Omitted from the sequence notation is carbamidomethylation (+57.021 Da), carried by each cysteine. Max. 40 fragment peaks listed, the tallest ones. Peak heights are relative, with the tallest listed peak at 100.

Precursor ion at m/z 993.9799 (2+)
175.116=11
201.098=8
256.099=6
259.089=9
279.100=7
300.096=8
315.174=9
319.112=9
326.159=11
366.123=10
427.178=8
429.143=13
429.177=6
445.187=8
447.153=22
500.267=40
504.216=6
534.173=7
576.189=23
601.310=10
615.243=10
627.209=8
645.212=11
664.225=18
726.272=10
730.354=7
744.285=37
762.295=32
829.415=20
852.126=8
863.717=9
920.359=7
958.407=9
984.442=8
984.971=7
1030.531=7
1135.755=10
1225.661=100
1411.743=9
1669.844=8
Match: EGMEESVPVTVVETPPMR (0.99)
Modified residues: none; Molecular formula: C84H139N21O30S2; Precursor mass error: +0.7 ppm; Matched intensity: 66%; Cleavages seen: 10 of 17; Protein match: Large ribosomal subunit protein uL3 (rplC, I3R7Q9); Taxon: Haloferax mediterranei; Stretches of unproven order: E1-M3, S6-V7, P8-V9, T10-V11, P15-M17
Peak assignments: 1225.661 = y11 | 500.267 = y4 | 744.285 = b7-H2O | 762.295 = b7 | 576.189 = b5 | 447.153 = b4 | 829.415 = y7 | 429.143 = b4-H2O | 645.212 = b6-H2O | 175.116 = y1 | 601.310 = y5 | 1411.743 = y13 | 259.089 = int. EE | 958.407 = b9 | 300.096 = b3-H2O | 1669.844 = y15 | 984.971 = parent-H2O^2 | 730.354 = y6

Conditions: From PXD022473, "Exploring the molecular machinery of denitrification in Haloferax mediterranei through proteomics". Organism: Haloferax mediterranei ATCC 33500. Recorded for this sample: strain: R-4 (ATCC 33500); material: membrane fraction (detergent micelles); genotype: wild type; treatment: anaerobic with 50 mM nitrate (denitrifying); time: 6 days anaerobic incubation; medium: 20% salt water with 0.5% yeast extract; extract: Triton X-100 solubilised membrane proteins; method: reversed-phase peptide LC, positive ESI QTOF, Auto MS/MS. Proteins were proteolysed with trypsin. Fragmentation type: CID.